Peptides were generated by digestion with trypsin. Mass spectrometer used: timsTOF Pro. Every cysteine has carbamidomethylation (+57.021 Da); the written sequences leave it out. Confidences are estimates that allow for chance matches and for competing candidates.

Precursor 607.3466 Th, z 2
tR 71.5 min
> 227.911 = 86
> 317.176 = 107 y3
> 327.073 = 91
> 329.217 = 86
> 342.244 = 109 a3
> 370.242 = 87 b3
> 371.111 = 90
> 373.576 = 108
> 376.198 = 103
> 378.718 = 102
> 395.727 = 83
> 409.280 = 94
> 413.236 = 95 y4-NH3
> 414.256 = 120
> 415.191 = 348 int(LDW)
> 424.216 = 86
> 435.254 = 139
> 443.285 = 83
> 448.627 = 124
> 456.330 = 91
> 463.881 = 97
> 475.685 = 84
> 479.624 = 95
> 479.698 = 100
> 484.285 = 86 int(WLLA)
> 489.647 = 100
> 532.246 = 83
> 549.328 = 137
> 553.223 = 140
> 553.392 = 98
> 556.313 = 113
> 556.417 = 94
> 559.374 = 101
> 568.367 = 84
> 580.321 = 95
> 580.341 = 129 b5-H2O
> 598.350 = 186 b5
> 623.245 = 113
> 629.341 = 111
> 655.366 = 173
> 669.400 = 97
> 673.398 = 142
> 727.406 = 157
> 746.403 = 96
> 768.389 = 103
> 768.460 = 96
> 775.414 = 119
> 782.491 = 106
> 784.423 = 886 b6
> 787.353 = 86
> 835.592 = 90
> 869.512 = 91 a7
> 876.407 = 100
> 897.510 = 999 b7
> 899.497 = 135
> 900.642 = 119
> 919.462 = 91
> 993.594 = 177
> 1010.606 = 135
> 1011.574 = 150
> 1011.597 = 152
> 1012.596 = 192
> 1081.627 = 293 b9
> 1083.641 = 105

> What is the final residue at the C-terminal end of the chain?
N, that is, asparagine.

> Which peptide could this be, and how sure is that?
{"KQLLDWLLAN": "99%"}